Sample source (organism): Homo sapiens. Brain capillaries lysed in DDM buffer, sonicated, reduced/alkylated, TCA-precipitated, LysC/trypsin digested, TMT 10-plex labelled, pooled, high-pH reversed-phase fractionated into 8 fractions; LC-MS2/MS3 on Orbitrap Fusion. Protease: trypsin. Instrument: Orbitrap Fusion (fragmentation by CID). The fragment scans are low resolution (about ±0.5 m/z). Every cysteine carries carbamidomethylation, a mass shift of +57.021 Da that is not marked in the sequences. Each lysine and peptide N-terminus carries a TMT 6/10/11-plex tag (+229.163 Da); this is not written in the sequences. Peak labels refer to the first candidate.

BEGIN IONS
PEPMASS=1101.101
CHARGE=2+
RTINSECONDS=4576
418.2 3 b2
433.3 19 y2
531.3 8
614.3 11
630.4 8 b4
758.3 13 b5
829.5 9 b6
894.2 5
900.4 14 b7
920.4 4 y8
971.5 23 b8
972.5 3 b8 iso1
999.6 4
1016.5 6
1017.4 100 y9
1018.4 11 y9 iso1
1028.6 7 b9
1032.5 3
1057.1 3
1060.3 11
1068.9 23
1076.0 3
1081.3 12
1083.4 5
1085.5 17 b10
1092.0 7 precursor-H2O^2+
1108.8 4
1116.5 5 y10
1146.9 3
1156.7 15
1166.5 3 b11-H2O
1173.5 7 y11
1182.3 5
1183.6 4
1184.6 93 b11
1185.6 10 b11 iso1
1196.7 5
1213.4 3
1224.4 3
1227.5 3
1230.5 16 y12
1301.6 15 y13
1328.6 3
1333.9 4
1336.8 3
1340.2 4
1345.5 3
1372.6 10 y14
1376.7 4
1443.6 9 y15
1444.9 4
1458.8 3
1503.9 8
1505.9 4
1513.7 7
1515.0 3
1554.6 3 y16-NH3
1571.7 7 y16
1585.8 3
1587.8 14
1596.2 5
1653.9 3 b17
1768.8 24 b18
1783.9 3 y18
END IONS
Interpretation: TSIVQAAAGGVPGGGSNN[+0.9840]GK
Estimated confidence: 0.98
Alternative assignments: none
Explained intensity: 68% | Bond coverage: 12 of 19 | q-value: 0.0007 | From protein: PDZ and LIM domain protein 7 (PDLIM7, Q9NR12) | Organism: Homo sapiens